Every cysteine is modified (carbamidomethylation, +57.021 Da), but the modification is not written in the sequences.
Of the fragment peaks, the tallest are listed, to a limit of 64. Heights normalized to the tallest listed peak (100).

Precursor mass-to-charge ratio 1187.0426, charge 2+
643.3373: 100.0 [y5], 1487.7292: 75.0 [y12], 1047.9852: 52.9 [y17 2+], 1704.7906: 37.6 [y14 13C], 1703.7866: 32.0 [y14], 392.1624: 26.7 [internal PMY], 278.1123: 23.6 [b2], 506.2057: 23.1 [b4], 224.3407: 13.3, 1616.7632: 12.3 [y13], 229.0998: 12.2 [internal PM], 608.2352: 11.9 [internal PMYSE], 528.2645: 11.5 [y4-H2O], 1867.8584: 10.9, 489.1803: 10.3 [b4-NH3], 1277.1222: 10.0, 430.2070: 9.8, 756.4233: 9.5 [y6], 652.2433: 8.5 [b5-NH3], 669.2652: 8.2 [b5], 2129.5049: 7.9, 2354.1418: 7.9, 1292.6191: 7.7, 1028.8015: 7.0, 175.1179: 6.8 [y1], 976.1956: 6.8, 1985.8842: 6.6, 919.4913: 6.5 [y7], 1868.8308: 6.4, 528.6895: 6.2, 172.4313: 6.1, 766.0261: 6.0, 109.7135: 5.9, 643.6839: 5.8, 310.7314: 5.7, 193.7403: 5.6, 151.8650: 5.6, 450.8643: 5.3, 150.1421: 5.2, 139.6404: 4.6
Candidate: YNPMYSEPVDQEYLPEELR isolated at M+1 (prob. 0.90)
Modifications: none
Intensity explained: 75%
Protein match: ATPase WRNIP1 (WRNIP1, Q96S55)
Protein positions: 637-655
Protein's organism: Homo sapiens
Measured neutral mass: 2372.071 Da (M+1 peak)

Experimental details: The analysed material came from Homo sapiens. The sample: material: cells; strain: 143B.TK- and its rho0 derivative (mixed); method: SILAC labelling, Q Exactive; silac mix: rho0 cells versus parental 143B.TK- cells; fraction: pH 3. The digest was prepared with trypsin. The method of fragmentation was HCD.